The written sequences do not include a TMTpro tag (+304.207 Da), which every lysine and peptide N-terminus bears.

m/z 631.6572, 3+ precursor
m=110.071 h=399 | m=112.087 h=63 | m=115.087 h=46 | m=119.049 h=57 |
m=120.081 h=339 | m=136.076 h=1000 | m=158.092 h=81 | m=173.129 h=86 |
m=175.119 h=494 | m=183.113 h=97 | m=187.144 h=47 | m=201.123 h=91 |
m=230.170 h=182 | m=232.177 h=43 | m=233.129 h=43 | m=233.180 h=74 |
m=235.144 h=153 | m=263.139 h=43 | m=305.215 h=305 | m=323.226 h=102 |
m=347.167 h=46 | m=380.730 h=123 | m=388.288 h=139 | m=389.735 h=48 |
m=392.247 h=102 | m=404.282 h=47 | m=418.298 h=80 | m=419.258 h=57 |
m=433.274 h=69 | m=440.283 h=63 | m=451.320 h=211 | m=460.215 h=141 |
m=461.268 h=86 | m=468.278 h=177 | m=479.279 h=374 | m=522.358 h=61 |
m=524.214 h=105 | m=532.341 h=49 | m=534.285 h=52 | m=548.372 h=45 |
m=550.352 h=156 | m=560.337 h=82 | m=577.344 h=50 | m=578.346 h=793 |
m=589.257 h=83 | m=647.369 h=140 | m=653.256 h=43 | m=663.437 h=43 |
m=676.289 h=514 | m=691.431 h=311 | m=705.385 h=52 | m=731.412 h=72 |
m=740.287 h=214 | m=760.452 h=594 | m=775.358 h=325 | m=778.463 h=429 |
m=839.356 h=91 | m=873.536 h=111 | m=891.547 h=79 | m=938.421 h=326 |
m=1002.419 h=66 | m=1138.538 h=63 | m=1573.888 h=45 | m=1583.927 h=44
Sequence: SSVISIYVSESM(ox)DR, 0.99
Mods: oxidation on M12 | Theoretical neutral mass: 1891.9522 Da | Share of listed intensity explained: 72% | From protein: Desmoglein-2 (DSG2, Q14126) | Observed mass: 1891.950 Da | Stretches of unproven order: S11-D13
Annotation: 112.087 -> R-NH3 immonium, 136.076 -> Y immonium, 158.092 -> y1-NH3, 173.129 -> int. IS-CO, 175.119 -> y1, 183.113 -> int. IS-H2O, 201.123 -> int. IS, 235.144 -> int. YV-CO, 263.139 -> int. YV, 305.215 -> cleaved tag, 392.247 -> b1, 460.215 -> y4-CH4SO, 461.268 -> b2-H2O, 479.279 -> b2, 524.214 -> y4, 550.352 -> a3, 560.337 -> b3-H2O, 578.346 -> b3, 589.257 -> y5-CH4SO, 653.256 -> y5, 663.437 -> a4, 676.289 -> y6-CH4SO, 691.431 -> b4, 740.287 -> y6, 760.452 -> b5-H2O, 775.358 -> y7-CH4SO, 778.463 -> b5, 839.356 -> y7, 873.536 -> b6-H2O, 891.547 -> b6, 938.421 -> y8-CH4SO, 1002.419 -> y8, 1138.538 -> y10-CH4SO

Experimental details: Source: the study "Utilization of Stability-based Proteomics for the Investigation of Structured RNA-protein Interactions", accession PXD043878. Sample source (organism): Homo sapiens. Digestion enzyme: trypsin. Which instrument and fragmentation? Orbitrap Exploris 480 and HCD.